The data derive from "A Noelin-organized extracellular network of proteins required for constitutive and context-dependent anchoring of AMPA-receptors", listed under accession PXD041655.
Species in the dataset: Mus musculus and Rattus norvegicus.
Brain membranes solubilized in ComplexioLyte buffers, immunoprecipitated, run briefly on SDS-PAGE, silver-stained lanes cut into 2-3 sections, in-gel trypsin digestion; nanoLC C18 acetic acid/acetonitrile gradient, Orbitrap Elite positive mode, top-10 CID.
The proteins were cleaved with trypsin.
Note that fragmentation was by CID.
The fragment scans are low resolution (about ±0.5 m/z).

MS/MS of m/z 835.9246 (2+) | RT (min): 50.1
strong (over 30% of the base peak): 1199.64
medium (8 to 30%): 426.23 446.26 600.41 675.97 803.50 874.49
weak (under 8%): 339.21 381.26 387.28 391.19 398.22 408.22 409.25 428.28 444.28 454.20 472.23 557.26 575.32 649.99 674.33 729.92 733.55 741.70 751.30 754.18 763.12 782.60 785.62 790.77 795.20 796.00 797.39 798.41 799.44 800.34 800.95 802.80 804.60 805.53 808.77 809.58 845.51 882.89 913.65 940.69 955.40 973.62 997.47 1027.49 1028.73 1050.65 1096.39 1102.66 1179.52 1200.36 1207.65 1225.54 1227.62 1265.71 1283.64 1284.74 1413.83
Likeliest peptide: GLSS[Formyl]VPEVAEVEPTTK [0.60] or GLS[Formyl]SVPEVAEVEPTTK [0.20] or [Formyl]-GLSSVPEVAEVEPTTK [0.10]
Positional isomers that this scan does not fully resolve.
Protein: Microtubule-associated protein 2 (Map2, P20357)
Observed mass: 1669.835 Da
Assignments for the leading candidate: y4 = 446.26; b5-H2O = 454.20; b5 = 472.23; y5-H2O = 557.26; y5 = 575.32; y11++ = 600.41; y6 = 674.33; b8 = 797.39; y7 = 803.50; y7 M+1 = 804.60; y8 = 874.49; y9 = 973.62; b10 = 997.47; y10 = 1102.66; y11 = 1199.64; b12 = 1225.54